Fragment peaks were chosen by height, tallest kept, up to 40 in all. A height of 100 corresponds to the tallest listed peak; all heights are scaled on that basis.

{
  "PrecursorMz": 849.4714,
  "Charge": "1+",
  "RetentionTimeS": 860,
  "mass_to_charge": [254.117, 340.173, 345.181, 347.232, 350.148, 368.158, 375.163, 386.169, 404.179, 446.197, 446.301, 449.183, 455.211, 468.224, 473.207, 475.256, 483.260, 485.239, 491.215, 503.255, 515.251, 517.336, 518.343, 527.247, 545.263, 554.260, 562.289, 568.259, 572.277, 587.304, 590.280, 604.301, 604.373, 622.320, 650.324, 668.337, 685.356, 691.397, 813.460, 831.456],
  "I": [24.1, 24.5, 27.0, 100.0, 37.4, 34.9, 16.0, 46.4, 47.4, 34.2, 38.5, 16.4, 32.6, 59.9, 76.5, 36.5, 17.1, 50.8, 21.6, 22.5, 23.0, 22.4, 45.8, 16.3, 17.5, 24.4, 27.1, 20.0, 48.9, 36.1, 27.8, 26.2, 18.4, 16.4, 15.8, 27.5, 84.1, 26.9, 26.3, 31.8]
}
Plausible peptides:
1. GTSSAVSLK	99%
Modifications: none; Molecular formula: C35H64N10O14; Calculated mass: 848.4603 Da; Share of listed intensity explained: 49%; From protein: SUN domain-containing protein 1 (SUN1, O94901); Taxon: Homo sapiens; Observed mass: 848.464 Da
Assignments:
- 345.181: int SSAV
- 347.232: y_3
- 386.169: b_5-H2O
- 404.179: b_5
- 446.301: y_4
- 475.256: a_6
- 485.239: b_6-H2O
- 503.255: b_6
- 517.336: y_5
- 562.289: a_7
- 572.277: b_7-H2O
- 590.280: b_7
- 604.373: y_6
- 685.356: b_8-H2O
- 691.397: y_7
- 831.456: precursor-H2O

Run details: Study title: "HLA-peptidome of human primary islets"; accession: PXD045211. organism=Homo sapiens. The sample: material: pancreatic islets; clinical group: non-diabetic donor; treatment: none (untreated); extract: HLA class I-bound peptides (W6/32 immunoprecipitation). No digest: the peptides were measured without adding a protease. These spectra were measured on timsTOF SCP.